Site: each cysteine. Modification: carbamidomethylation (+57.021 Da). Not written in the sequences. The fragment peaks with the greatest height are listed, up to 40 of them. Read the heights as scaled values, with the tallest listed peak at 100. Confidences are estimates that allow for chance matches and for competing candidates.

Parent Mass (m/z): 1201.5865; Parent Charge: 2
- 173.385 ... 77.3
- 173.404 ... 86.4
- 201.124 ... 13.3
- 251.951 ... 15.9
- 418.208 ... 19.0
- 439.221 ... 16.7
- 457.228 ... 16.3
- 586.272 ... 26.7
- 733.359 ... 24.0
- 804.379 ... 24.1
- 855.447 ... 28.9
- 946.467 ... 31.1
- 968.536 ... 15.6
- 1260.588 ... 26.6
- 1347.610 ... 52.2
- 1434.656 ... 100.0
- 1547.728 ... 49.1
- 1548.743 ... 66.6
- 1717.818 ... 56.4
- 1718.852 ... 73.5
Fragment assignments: y4 418.208; y7 733.359; y8 804.379; y10 946.467; y13 1260.588; y14 1347.610; y15 1434.656; y16 1547.728; y18 1717.818; b4 457.228; b5 586.272; b8 855.447; b9 968.536; b4-H2O 439.221; a2 201.124; y16 M+1 1548.743
Proposed peptide: EVLDEVGLLSSANEAAASLDADGR
Match confidence: 90%
Not ruled out: n/a
PTMs: none
Calculated monoisotopic mass: 2401.1609 Da
Matched intensity: 69%
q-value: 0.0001
Organism: Ferrimicrobium acidiphilum
Precursor neutral mass: 2401.158 Da

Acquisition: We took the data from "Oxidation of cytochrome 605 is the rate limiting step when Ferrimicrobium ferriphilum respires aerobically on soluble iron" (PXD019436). The material is from Ferrimicrobium acidiphilum DSM 19497. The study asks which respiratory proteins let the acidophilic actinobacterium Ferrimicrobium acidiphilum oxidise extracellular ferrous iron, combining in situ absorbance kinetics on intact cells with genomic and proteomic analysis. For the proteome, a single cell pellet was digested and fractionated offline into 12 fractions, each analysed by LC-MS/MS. Recorded for this sample: run type: fraction series; strain: DSM 19497; material: cells; fraction: basic reverse phase fraction 08. Digested with trypsin. The measurements used Orbitrap Fusion as the mass spectrometer and HCD for fragmentation.